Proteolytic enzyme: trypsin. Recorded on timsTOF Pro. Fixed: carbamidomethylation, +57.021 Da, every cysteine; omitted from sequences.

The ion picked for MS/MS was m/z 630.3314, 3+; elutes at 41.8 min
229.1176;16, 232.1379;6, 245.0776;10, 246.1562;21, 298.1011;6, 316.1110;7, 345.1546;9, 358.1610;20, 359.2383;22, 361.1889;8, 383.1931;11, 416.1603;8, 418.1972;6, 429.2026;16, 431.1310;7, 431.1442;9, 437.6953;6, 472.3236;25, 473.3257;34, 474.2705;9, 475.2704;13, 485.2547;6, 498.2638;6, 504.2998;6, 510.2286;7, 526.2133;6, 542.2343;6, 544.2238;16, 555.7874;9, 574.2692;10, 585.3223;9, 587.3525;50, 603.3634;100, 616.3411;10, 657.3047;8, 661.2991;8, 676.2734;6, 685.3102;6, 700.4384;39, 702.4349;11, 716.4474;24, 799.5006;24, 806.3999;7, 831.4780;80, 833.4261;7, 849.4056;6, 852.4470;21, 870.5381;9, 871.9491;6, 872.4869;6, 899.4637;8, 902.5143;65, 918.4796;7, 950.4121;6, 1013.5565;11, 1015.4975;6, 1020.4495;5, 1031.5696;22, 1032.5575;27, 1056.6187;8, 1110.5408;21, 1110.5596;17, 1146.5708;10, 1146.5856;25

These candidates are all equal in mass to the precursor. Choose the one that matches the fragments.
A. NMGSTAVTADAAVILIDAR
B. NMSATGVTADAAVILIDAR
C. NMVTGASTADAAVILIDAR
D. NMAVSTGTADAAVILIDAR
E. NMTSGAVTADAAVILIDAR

C, i.e. NMVTGASTADAAVILIDAR.

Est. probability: 0.99
Marked peaks:
| m/z | ion |
|---|---|
| 246.1562 | y2 +AR |
| 361.1889 | y3 +D |
| 474.2705 | y4 +I |
| 587.3525 | y5 +L |
| 700.4384 | y6 +I |
| 799.5006 | y7 +V |
| 870.5381 | y8 +A |
| 1056.6187 | y10 +DA |
| 345.1546 | b3 +NMV |
| 574.2692 | b6 +TGA |
| 661.2991 | b7 +S |
Likely interfering peptide: LDEADIMIALR (2+), giving b2 229.1176, b3 358.1610, y3 359.2383, b4 429.2026, y4 472.3236, b5 544.2238, y5 603.3634, y6 716.4474, y7 831.4780, y8 902.5143, y10 1146.5856